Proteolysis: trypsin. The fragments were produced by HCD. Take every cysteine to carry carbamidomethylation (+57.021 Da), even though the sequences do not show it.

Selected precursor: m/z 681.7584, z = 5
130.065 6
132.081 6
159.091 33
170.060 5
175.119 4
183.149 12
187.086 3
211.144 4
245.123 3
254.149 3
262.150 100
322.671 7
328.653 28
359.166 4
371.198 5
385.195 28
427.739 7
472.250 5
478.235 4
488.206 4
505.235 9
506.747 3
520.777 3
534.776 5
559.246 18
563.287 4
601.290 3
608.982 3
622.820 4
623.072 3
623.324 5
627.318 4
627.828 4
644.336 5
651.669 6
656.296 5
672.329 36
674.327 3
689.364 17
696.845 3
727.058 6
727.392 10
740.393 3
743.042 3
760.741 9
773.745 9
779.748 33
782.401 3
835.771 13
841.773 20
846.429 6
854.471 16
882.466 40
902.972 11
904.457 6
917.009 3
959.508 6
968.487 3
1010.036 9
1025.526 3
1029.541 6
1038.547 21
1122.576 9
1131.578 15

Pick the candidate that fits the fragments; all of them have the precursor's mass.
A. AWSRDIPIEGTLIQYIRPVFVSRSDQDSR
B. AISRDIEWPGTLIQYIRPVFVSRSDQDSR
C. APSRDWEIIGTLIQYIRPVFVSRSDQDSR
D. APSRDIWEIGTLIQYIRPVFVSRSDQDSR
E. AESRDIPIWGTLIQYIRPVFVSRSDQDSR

E - AESRDIPIWGTLIQYIRPVFVSRSDQDSR. Matched b and y ions per candidate: 12 for A, 12 for B, 13 for C, 13 for D and 17 for E.

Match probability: 99%
Fragment assignments:
| m/z | ion |
|---|---|
| 159.091 | Imm-W |
| 175.119 | y1 |
| 183.149 | internal IP-28 |
| 211.144 | internal IP |
| 245.123 | y2-17 |
| 262.150 | y2 |
| 359.166 | y3-18 |
| 385.195 | b7^2 |
| 472.250 | internal SRDI |
| 488.206 | y4-17 |
| 505.235 | y4 |
| 534.776 | b9^2 |
| 559.246 | b5 |
| 563.287 | b10^2 |
| 608.982 | y15^3 |
| 644.336 | a6 |
| 651.669 | y16^3 |
| 672.329 | b6 |
| 689.364 | y17^3 |
| 696.845 | y12^2 |
| 727.058 | y18^3 |
| 727.392 | y18^3 13C |
| 760.741 | y19^3 |
| 779.748 | y20^3 |
| 841.773 | y21^3 |
| 854.471 | a8 |
| 882.466 | b8 |
| 904.457 | y15-17^2 |
| 968.487 | y16-17^2 |